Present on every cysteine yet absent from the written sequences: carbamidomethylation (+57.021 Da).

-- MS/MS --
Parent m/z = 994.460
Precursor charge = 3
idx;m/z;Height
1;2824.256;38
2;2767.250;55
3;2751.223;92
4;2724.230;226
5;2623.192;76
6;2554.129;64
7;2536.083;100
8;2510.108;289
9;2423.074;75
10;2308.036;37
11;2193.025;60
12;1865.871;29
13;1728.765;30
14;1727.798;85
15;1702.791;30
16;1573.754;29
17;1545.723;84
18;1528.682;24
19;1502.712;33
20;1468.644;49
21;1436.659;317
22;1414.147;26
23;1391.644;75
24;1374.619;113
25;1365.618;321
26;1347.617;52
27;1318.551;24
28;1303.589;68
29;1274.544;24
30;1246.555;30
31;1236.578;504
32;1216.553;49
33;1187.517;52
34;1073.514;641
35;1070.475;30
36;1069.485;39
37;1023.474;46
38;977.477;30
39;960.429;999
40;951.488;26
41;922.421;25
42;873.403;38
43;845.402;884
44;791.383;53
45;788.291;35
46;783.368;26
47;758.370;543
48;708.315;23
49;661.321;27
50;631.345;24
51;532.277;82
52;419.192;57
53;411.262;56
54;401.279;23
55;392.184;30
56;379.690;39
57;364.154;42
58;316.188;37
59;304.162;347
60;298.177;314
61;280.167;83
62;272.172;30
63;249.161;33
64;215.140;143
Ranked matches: unknown
Observed mass: 2980.358 Da

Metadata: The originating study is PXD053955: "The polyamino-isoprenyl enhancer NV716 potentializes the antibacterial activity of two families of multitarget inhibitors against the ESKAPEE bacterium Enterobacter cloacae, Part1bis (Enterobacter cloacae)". This sample is of Enterobacter cloacae origin. Experimental condition: strain: ATCC 23355; material: cell lysate; extract: streptavidin enrichment of click-labelled proteins. The proteins underwent trypsin digestion. Data acquired on Q Exactive Plus. The software merged each recognised isotope cluster into one peak at charge 1.